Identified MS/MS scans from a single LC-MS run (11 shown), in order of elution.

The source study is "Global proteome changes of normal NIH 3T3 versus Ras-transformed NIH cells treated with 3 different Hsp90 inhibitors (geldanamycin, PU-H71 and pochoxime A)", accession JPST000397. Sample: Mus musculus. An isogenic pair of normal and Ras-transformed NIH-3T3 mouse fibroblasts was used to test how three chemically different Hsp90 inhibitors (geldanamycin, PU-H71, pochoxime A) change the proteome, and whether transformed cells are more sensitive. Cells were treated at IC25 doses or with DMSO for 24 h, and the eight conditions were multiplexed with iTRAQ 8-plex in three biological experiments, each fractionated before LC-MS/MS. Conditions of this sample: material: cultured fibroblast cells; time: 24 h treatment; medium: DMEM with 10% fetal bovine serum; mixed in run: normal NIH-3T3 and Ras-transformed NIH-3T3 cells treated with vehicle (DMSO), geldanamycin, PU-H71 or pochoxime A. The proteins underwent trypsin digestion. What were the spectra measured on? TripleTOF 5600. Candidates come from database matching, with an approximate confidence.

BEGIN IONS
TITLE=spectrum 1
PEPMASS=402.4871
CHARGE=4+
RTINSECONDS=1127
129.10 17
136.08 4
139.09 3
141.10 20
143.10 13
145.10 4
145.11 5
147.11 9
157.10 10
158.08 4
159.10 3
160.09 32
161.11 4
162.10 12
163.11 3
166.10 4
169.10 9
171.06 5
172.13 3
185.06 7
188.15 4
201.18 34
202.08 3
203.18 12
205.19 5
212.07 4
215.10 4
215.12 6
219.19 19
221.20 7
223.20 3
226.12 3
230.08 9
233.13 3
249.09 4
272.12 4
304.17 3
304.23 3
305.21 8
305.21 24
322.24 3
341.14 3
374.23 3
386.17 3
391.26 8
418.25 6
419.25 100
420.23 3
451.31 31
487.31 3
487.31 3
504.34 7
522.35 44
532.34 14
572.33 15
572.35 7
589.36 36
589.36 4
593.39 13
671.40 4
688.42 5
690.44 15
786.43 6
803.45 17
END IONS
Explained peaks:
y1 +K(+304.21)	451.31
y2 +A	522.35
y3 +A	593.39
y4 +P	690.44
b1 +(+304.21)-N	419.25
b2 +I	532.34
b3 +G	589.36
b4 +V	688.42
b5 +D	803.45
b3-NH3	572.33
b4-NH3	671.40
b5-NH3	786.43
a1	391.26
a2	504.34
int(GV-CO)	129.10
int(GV)	157.10
int(DN-CO)	202.08
int(VD)	215.10
int(DN)	230.08
tag ion	305.21
Putative peptide: (+304.21)-NIGVDNPAAK(+304.21)
Probability: 99%
Next best: none in contention
PTMs: an iTRAQ 8-plex tag on the N-terminus and an iTRAQ 8-plex tag on K10
Formula: C56[13C]14H119N19[15N]2O21
Calculated mass: 1605.9300 Da
Mass error: -6.6 ppm
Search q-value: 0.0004

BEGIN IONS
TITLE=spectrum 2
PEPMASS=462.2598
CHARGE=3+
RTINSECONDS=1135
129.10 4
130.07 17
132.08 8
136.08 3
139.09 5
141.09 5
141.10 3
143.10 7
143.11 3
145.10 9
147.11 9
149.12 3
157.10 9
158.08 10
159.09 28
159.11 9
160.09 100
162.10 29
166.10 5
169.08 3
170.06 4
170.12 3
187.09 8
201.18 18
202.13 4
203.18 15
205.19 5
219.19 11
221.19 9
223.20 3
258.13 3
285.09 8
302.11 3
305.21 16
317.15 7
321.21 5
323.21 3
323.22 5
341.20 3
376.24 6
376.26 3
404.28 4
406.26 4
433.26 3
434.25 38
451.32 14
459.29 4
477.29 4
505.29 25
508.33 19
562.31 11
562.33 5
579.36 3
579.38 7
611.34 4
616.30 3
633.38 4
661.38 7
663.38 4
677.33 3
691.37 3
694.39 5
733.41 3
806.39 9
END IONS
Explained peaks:
y1 +K(+304.21)	451.32
y2 +G	508.33
y3 +A	579.38
y4 +D	694.39
b1 +(+304.21)-E	434.25
b2 +A	505.29
b3 +W	691.37
b4 +D	806.39
a1	406.26
a2	477.29
a3	663.38
immonium W	159.09
tag ion	305.21
Putative peptide: (+304.21)-EAWDAGK(+304.21)
Probability: 99%
Next best: none in contention
PTMs: an iTRAQ 8-plex tag on the N-terminus and an iTRAQ 8-plex tag on K7
Formula: C48[13C]14H97N15[15N]2O18
Calculated mass: 1383.7608 Da
Mass error: -2.3 ppm
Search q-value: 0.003

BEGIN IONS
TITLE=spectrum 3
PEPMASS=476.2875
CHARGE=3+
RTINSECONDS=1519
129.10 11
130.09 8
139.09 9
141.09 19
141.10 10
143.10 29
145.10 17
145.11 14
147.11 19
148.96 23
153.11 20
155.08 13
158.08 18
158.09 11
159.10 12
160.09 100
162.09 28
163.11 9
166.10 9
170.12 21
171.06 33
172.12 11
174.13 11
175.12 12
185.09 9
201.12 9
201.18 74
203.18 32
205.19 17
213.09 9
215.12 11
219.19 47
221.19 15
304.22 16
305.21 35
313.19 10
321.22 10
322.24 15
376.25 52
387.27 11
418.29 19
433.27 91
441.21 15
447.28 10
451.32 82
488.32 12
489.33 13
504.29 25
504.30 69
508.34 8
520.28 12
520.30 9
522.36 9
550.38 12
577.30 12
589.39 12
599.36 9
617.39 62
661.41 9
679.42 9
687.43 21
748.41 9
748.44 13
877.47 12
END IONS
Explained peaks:
y1 +K(+304.21)	451.32
y2 +V	550.38
y3 +E	679.42
b1 +(+304.21)-Q	433.27
b2 +A	504.30
b3 +L	617.39
b5 +ME	877.47
y3-H2O	661.41
a3	589.39
tag ion	305.21
Putative peptide: (+304.21)-QALMEVK(+304.21)
Probability: 99%
Next best: none in contention
PTMs: an iTRAQ 8-plex tag on the N-terminus and an iTRAQ 8-plex tag on K7
Formula: C49[13C]14H111N15[15N]2O17S
Calculated mass: 1425.8475 Da
Mass error: -4.8 ppm
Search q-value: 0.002

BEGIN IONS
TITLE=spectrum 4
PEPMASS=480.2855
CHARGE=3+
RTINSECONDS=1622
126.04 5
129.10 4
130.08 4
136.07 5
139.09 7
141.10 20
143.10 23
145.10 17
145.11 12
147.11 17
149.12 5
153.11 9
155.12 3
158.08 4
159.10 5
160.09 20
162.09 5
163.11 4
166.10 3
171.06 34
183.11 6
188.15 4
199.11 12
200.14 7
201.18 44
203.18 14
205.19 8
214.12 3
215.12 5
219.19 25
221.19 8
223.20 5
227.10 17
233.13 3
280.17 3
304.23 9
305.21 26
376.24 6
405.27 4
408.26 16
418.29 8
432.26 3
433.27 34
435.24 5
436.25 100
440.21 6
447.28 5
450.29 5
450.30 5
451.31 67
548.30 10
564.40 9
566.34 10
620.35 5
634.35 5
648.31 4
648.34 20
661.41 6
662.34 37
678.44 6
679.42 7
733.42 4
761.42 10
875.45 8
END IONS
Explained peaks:
y1 +K(+304.21)	451.31
y2 +I	564.40
y3 +N	678.44
b1 +(+304.21)-M	436.25
b3 +PE	662.34
b4 +V	761.42
b5 +N	875.45
y3-NH3	661.41
a1	408.26
a3	634.35
a4	733.42
int(PEVN)	440.21
tag ion	305.21
Putative peptide: (+304.21)-MPEVNIK(+304.21)
Probability: 98%
Next best: none in contention
PTMs: an iTRAQ 8-plex tag on the N-terminus and an iTRAQ 8-plex tag on K7
Formula: C50[13C]14H111N15[15N]2O17S
Calculated mass: 1437.8475 Da
Mass error: -8.9 ppm
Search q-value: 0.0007

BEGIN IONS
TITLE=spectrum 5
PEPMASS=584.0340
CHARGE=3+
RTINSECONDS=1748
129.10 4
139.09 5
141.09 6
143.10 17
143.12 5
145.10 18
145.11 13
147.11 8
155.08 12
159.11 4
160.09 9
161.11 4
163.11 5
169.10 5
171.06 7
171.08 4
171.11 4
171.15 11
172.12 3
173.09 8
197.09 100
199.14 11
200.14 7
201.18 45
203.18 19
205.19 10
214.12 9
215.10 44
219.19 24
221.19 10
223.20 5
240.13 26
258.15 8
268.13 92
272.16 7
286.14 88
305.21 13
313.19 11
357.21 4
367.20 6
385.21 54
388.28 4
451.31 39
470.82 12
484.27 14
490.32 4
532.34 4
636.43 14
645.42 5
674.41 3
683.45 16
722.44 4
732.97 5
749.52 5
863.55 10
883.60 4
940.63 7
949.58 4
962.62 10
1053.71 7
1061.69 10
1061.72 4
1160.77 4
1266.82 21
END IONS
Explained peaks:
y1 +K(+304.21)	451.31
y2 +K(+304.21)	883.60
y3 +G	940.63
y3 2+	470.82
y4 +I	1053.71
y6 +VN	1266.82
y7 2+ +V	683.45
y8 2+ +V	732.97
b2 +(+42.01)-AT	215.10
b3 +A	286.14
b4 +V	385.21
b5 +V	484.27
b2-H2O	197.09
b3-H2O	268.13
b4-H2O	367.20
a3	258.15
int(AV-CO)	143.12
int(TA-CO)	145.10
int(TA-H2O)	155.08
int(AV)	171.11
int(VV-CO)	171.15
int(TA)	173.09
int(VV)	199.14
int(VN)	214.12
tag ion	305.21
Putative peptide: (+42.01)-ATAVVVNIGK(+304.21)K(+304.21)
Probability: 99%
Next best: none in contention
PTMs: acetylation on the N-terminus, an iTRAQ 8-plex tag on K10 and an iTRAQ 8-plex tag on K11
Formula: C65[13C]14H140N20[15N]2O21
Calculated mass: 1749.0974 Da
Mass error: -9.8 ppm
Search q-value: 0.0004

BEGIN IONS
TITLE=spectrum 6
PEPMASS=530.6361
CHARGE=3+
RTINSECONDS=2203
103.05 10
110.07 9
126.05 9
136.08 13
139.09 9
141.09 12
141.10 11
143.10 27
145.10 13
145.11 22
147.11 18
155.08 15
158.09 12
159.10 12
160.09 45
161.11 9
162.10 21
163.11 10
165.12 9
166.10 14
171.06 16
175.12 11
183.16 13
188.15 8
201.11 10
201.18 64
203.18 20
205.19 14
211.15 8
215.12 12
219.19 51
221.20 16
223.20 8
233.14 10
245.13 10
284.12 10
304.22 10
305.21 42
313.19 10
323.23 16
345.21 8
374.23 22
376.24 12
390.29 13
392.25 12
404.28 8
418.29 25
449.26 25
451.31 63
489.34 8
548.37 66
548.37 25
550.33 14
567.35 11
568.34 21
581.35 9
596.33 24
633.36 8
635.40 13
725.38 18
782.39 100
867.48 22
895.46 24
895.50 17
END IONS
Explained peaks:
y1 +K(+304.21)	451.31
y2 +P	548.37
b1 +(+304.21)-S	392.25
b3 +GF	596.33
b4 +E	725.38
b5 +G	782.39
a3	568.34
tag ion	305.21
Putative peptide: (+304.21)-SGFEGLFPK(+304.21)
Probability: 98%
Next best: none in contention
PTMs: an iTRAQ 8-plex tag on the N-terminus and an iTRAQ 8-plex tag on K9
Formula: C61[13C]14H116N16[15N]2O19
Calculated mass: 1588.9075 Da
Mass error: -13.2 ppm
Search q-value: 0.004

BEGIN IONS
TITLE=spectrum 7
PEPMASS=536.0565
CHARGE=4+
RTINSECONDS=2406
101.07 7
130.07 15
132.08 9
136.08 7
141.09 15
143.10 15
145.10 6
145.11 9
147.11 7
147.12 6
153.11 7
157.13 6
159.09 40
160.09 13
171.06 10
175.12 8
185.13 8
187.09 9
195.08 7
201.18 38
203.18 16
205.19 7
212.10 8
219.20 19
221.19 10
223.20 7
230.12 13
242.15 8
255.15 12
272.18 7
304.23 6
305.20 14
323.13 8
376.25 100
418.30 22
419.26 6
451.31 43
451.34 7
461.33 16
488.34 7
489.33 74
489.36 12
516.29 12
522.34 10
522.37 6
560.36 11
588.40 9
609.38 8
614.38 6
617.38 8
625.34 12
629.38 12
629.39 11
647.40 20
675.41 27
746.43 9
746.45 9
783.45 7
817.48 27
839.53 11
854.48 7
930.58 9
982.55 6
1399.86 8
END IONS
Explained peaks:
y1 +K(+304.21)	451.31
y2 +A	522.34
y3 +S	609.38
y5 +SS	783.45
y6 +A	854.48
y7 +Q	982.55
b1 +(+304.21)-A	376.25
b2 +I	489.33
b3 +W	675.41
b4 +A	746.45
b5 +A	817.48
b6 +L	930.58
a2	461.33
a3	647.40
int(AL)	185.13
immonium W	159.09
Putative peptide: (+304.21)-AIWAALQTQASSSAK(+304.21)
Probability: 99%
Next best: none in contention
PTMs: an iTRAQ 8-plex tag on the N-terminus and an iTRAQ 8-plex tag on K15
Formula: C81[13C]14H157N25[15N]2O28
Calculated mass: 2140.2102 Da
Mass error: -6.2 ppm
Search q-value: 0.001

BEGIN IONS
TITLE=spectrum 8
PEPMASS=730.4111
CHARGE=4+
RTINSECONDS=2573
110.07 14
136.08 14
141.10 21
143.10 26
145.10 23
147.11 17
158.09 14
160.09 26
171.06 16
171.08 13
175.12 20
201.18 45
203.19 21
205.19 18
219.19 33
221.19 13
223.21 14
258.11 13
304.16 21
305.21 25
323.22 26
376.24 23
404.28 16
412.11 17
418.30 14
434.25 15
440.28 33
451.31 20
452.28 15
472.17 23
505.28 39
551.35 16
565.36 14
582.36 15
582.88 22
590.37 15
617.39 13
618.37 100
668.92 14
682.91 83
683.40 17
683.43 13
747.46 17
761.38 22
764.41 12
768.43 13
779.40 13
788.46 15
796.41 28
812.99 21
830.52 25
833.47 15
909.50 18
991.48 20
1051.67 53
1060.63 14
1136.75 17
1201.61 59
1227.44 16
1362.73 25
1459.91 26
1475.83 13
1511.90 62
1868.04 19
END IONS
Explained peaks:
y1 +R	175.12
y6	761.38
y8 +MV	991.48
y10 +PI	1201.61
y13 2+ +PSK(+304.21)	909.50
b1 +(+304.21)-A	376.24
b2 +E	505.28
b3 +L	618.37
b5 +LV	830.52
a3	590.37
int(PSK(+304.21))	617.39
tag ion	305.21
Putative peptide: (+304.21)-AELLVAEAPSK(+304.21)PIMVTVEEQR
Probability: 90%
Next best: none in contention
PTMs: an iTRAQ 8-plex tag on the N-terminus and an iTRAQ 8-plex tag on K11
Formula: C115[13C]14H220N32[15N]2O39S
Calculated mass: 2917.6408 Da
Mass error: -8.7 ppm
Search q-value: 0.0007

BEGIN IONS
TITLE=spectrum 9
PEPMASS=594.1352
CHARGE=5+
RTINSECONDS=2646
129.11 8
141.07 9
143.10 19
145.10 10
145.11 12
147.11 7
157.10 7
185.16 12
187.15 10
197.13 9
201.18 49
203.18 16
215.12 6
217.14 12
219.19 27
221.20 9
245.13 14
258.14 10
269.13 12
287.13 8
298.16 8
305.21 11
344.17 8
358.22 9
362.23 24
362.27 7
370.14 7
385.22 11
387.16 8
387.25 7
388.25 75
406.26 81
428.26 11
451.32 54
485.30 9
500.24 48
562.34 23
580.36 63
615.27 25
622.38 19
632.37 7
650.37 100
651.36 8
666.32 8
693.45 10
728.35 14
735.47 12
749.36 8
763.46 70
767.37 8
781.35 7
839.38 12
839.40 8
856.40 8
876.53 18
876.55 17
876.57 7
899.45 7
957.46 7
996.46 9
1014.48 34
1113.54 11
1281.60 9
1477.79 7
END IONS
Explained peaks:
y1 +K(+304.21)	451.32
y2 +E	580.36
y3 +I	693.45
y10	1477.79
b1 +(+304.21)-T	406.26
b3 +PF	650.37
b4 +L	763.46
b5 +L	876.55
y2-H2O	562.34
b2-H2O	485.30
b3-H2O	632.37
a3	622.38
a4	735.47
int(VGT)	258.14
int(GTQ)	287.13
int(DLR)	385.22
int(DLRD)	500.24
tag ion	305.21
Putative peptide: (+304.21)-TPFLLVGTQIDLRDDPSTIEK(+304.21)
Probability: 90%
Next best: none in contention
PTMs: an iTRAQ 8-plex tag on the N-terminus and an iTRAQ 8-plex tag on K21
Formula: C119[13C]14H220N32[15N]2O41
Calculated mass: 2965.6586 Da
Mass error: -6.4 ppm
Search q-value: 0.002

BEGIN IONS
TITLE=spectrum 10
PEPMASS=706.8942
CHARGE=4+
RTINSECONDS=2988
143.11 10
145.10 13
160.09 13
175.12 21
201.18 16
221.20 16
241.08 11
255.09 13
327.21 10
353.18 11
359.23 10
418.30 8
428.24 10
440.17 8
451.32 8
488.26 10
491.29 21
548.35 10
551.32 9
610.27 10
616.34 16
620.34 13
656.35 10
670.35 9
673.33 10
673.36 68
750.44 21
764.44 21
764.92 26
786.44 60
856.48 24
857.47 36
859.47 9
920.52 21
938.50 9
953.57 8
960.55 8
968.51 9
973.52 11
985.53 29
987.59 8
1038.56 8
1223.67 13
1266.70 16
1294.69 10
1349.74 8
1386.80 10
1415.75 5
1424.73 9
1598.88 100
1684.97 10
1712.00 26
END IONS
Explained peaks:
y1 +R	175.12
y5	616.34
y6 +G	673.36
y7 +L	786.44
y8 +A	857.47
y9 +Q	985.53
b1 +(+304.21)-W	491.29
b11 2+	764.44
b12 +A	1598.88
b13 +L	1712.00
b13 2+	856.48
b14 2+ +Q	920.52
y6-NH3	656.35
y9-NH3	968.51
Putative peptide: (+304.21)-WQSSSPRPLALALQQALGQELAR
Probability: 90%
Next best: none in contention
PTMs: an iTRAQ 8-plex tag on the N-terminus
Formula: C118[13C]7H206N37[15N]O36
Calculated mass: 2823.5662 Da
Mass error: -6.5 ppm
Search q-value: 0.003

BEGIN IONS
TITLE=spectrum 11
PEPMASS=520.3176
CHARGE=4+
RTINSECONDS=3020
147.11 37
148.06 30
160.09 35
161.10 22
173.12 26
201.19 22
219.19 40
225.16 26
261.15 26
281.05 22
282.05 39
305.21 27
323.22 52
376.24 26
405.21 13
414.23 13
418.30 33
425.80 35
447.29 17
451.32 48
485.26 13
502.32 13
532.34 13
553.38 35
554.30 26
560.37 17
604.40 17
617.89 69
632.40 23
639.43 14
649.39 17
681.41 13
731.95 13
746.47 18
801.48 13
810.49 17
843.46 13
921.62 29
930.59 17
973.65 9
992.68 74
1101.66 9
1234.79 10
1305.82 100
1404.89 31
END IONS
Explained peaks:
y1 +E	148.06
y2 +L	261.15
b1 +(+304.21)-I	418.30
b2 2+ +K(+304.21)	425.80
b3 +A	921.62
b4 +A	992.68
b5 2+ +L	553.38
b6 +E	1234.79
b6 2+	617.89
b7 +A	1305.82
b8 +V	1404.89
b11 2+ +GGT	810.49
b11-H2O 2+	801.48
tag ion	305.21
Putative peptide: (+304.21)-IK(+304.21)AALEAVGGTVVLE
Probability: 99%
Next best: none in contention
PTMs: an iTRAQ 8-plex tag on the N-terminus and an iTRAQ 8-plex tag on K2
Formula: C80[13C]14H164N22[15N]2O27
Calculated mass: 2077.2608 Da
Mass error: -9.4 ppm
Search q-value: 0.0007